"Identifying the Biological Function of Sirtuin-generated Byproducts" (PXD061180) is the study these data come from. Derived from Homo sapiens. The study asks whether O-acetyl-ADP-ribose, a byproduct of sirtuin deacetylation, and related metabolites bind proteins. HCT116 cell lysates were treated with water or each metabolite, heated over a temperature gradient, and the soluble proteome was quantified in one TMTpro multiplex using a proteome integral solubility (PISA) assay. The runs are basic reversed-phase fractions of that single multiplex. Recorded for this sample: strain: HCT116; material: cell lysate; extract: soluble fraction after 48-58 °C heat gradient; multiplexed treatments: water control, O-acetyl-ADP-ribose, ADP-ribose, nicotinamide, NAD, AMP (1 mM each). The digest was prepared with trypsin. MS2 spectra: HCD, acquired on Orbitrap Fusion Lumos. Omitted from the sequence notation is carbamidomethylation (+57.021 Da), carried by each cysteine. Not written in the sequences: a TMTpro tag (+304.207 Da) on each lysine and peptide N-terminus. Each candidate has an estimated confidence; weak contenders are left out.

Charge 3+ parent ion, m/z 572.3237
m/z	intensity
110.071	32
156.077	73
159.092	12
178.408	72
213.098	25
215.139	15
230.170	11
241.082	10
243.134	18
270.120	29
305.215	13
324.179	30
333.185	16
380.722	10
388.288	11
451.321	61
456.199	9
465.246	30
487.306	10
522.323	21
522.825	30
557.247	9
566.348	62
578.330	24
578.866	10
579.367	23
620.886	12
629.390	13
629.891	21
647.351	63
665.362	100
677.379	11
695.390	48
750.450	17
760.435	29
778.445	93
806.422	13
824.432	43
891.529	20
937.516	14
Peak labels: y1 +K 451.321, y2 +D 566.348, y3 +E 695.390, y4 +E 824.432, y5 +L 937.516, b1 +C 465.246, b2 +L 578.330, b3 +S 665.362, b4 +I 778.445, b5 +L 891.529, y3-H2O 677.379, y4-H2O 806.422, b3-H2O 647.351, b4-H2O 760.435, a4 750.450, internal LE-CO 215.139, internal LE 243.134, whole tag 305.215
Putative peptide: CLSILEEDK (confidence 99%)
Modifications: only the fixed ones
Calculated monoisotopic mass: 1713.9468 Da
Precursor mass error: +1.4 ppm
Explained intensity: 58%
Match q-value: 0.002
Protein match: SUMO-conjugating enzyme UBC9 (UBE2I, P63279)
Location: 93-101
Protein's organism: Homo sapiens
Neutral mass: 1713.949 Da
Termini: one end was not made by the enzyme
Order not fixed by the main ion series: none